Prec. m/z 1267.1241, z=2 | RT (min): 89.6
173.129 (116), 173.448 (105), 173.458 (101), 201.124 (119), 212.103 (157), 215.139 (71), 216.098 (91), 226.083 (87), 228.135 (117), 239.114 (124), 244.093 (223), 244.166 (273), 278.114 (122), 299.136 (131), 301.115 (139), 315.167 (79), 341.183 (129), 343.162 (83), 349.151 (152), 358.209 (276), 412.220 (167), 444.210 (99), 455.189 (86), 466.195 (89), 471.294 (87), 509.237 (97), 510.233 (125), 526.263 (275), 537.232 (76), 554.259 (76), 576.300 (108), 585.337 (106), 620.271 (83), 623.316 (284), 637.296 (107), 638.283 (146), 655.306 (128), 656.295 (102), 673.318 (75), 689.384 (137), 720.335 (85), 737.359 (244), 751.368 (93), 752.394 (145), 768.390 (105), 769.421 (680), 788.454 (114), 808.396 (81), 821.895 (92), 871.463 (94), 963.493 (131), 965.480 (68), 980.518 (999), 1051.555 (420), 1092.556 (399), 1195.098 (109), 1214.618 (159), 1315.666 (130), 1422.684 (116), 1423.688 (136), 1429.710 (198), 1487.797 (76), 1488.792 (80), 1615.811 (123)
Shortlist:
* SLNEGATLMSVNTYAPNPSNINPK at M+1 (very likely)
Modified residues: none
Theoretical neutral mass: 2531.2326 Da
Fragment matches: 173.129 a2; 201.124 b2; 212.103 int(PN); 215.139 int(TL); 216.098 int(NT); 226.083 int(NE-H2O); 228.135 int(LN); 244.093 int(NE); 244.166 y2; 299.136 int(NPS); 301.115 int(NEG); 315.167 b3; 341.183 y3-NH3; 358.209 y3; 412.220 int(PSNI); 444.210 b4; 471.294 y4; 510.233 int(PNPSN); 526.263 int(PSNIN); 554.259 b6-H2O; 585.337 y5; 623.316 int(PNPSNI); 655.306 b7-H2O; 656.295 b7-NH3; 673.318 b7; 752.394 y7-NH3; 768.390 b8-H2O; 769.421 y7; 963.493 y9-NH3; 980.518 y9; 1051.555 y10; 1214.618 y11; 1315.666 y12; 1429.710 y13; 1615.811 y15

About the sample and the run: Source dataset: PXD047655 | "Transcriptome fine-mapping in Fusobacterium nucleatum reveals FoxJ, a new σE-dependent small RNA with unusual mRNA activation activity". Sample organism: Fusobacterium nucleatum subsp. nucleatum ATCC 23726. Experimental condition: strain: ATCC 23726; material: cells; genome: NZ_CP028109.1. The proteins had been digested by trypsin. Instrument: Orbitrap Fusion; fragmentation: HCD.